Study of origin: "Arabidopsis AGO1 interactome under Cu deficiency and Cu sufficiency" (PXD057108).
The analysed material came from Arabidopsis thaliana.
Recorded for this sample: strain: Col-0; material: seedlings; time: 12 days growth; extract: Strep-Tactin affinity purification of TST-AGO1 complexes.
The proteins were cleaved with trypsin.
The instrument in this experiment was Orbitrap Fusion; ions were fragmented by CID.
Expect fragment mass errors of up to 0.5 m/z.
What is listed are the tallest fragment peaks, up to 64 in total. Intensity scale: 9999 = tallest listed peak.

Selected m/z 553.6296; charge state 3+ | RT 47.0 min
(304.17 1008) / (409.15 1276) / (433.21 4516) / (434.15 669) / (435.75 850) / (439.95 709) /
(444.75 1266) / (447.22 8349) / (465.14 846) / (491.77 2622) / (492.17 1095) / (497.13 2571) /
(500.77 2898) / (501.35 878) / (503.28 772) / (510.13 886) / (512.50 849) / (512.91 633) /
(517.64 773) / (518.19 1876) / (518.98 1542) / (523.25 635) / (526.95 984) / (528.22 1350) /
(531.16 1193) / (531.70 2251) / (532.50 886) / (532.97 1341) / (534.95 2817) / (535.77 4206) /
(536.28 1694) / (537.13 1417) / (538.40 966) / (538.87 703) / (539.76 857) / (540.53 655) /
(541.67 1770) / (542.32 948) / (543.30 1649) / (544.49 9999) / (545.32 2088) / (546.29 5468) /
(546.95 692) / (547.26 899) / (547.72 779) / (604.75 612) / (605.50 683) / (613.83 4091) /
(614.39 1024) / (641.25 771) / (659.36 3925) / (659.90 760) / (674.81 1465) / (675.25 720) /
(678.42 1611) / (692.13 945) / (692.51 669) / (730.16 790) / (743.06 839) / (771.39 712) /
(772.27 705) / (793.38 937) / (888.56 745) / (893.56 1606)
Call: GKIDSNGVASALLEER
Match probability: 0.99
Modifications: none; Theoretical neutral mass: 1657.8635 Da; Intensity explained: 30%; Cleavages seen: 8 of 15; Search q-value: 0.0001; Observed mass: 1657.867 Da; Stretches of unproven order: G1-S5, N6-V8, A9-S10
Annotation:
(304.17 1008) y2 / (409.15 1276) ? / (433.21 4516) y3 / (434.15 669) y3 iso1 / (435.75 850) ? / (439.95 709) ? /
(444.75 1266) y8++ / (447.22 8349) ? / (465.14 846) b10++ / (491.77 2622) ? / (492.17 1095) ? / (497.13 2571) ? /
(500.77 2898) b11++ / (501.35 878) b5 / (503.28 772) ? / (510.13 886) ? / (512.50 849) ? / (512.91 633) ? /
(517.64 773) ? / (518.19 1876) ? / (518.98 1542) ? / (523.25 635) ? / (526.95 984) ? / (528.22 1350) y4-H2O /
(531.16 1193) ? / (531.70 2251) ? / (532.50 886) ? / (532.97 1341) ? / (534.95 2817) ? / (535.77 4206) ? /
(536.28 1694) ? / (537.13 1417) ? / (538.40 966) ? / (538.87 703) ? / (539.76 857) ? / (540.53 655) ? /
(541.67 1770) ? / (542.32 948) ? / (543.30 1649) ? / (544.49 9999) ? / (545.32 2088) ? / (546.29 5468) y4 /
(546.95 692) ? / (547.26 899) ? / (547.72 779) prec-H2O+++ / (604.75 612) ? / (605.50 683) ? / (613.83 4091) b13++ /
(614.39 1024) ? / (641.25 771) ? / (659.36 3925) y5 / (659.90 760) ? / (674.81 1465) ? / (675.25 720) ? /
(678.42 1611) b14++ / (692.13 945) ? / (692.51 669) ? / (730.16 790) ? / (743.06 839) b15++ / (771.39 712) b8 /
(772.27 705) ? / (793.38 937) ? / (888.56 745) y8 / (893.56 1606) ?